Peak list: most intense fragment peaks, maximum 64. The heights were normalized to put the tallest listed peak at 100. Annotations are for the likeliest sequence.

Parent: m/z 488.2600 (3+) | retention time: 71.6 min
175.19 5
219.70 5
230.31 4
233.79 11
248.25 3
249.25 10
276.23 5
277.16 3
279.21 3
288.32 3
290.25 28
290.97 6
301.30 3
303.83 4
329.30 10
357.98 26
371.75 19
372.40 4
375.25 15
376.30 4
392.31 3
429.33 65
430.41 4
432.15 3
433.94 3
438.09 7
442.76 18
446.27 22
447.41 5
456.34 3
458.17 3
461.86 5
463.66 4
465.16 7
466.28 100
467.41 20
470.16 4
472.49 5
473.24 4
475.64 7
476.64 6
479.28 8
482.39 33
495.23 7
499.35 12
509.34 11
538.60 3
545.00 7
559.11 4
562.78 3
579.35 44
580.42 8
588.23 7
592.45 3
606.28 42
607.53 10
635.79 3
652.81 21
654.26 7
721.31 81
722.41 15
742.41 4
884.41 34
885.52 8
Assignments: y1 = 175.19, b2++ = 233.79, y2 = 288.32, b3++ = 290.25, a1 = 301.30, y5++ = 303.83, b1 = 329.30, b4++ = 371.75, y3 = 375.25, y3 isotope = 376.30, b5++ = 429.33, y7++ = 442.76, y4 = 446.27, y4 isotope = 447.41, b2 = 466.28, b2 isotope = 467.41, p-H2O+++ = 482.39, y8++ = 499.35, b6++ = 509.34, b3 = 579.35, b3 isotope = 580.42, y5 = 606.28, y6 = 721.31, y6 isotope = 722.41, b4 = 742.41, y7 = 884.41, y7 isotope = 885.52
Proposed peptide: [+229.1629]-VHLYDC[+57.0215]ASLR
Estimated confidence: high
Modified residues: a TMT 6/10/11-plex tag on the N-terminus and carbamidomethylation on C6
Chemical formula: C61[13C]4H104N17[15N]O18S
Calculated monoisotopic mass: 1461.7601 Da
Precursor mass error: -1.3 ppm
Share of listed intensity explained: 74%
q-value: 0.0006
Taxon: Paratrimastix pyriformis

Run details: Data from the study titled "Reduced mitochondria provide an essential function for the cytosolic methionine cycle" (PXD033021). Origin (species): Paratrimastix pyriformis. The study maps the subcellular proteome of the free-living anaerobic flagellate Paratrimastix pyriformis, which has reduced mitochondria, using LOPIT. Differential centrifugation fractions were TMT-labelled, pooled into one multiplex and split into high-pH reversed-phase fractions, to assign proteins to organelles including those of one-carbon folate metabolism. The proteins had been digested by trypsin. Instrument = Orbitrap Fusion; fragmentation = CID. The fragment scans are low resolution (about ±0.5 m/z).